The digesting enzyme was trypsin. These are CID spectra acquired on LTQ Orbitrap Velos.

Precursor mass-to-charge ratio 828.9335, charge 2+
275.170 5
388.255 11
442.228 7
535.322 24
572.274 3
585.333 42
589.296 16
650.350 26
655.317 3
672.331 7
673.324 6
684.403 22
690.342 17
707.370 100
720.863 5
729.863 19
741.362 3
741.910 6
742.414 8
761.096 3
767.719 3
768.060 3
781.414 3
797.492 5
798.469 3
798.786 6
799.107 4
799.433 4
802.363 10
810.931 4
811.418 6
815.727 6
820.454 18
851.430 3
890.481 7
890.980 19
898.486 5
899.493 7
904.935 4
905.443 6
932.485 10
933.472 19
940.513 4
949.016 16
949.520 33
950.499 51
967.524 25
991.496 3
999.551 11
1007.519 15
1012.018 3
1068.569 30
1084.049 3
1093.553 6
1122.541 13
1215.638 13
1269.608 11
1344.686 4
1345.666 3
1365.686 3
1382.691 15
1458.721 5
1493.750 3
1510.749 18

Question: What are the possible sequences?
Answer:
#1 VVNEFTFLGDFIQK: almost certain, 99%

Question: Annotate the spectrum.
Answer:
707.370,y6
950.499,b8
949.520,y8-H2O
1068.569,y9
650.350,y5
967.524,y8
535.322,y4
933.472,b8-NH3
729.863,y12²⁺
820.454,y7
1510.749,b13
690.342,b6
589.296,b5
1382.691,b12
1007.519,b9
1215.638,y10
1122.541,b10
388.255,y3
1269.608,b11
932.485,b8-H2O
442.228,b4
672.331,b6-H2O
720.863,y12-H2O²⁺
275.170,y2
1458.721,y12
1344.686,y11
572.274,b5-NH3

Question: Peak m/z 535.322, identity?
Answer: Assignment for m/z 535.322: y4, i.e. the last 4 residues (FIQK), charge 1+.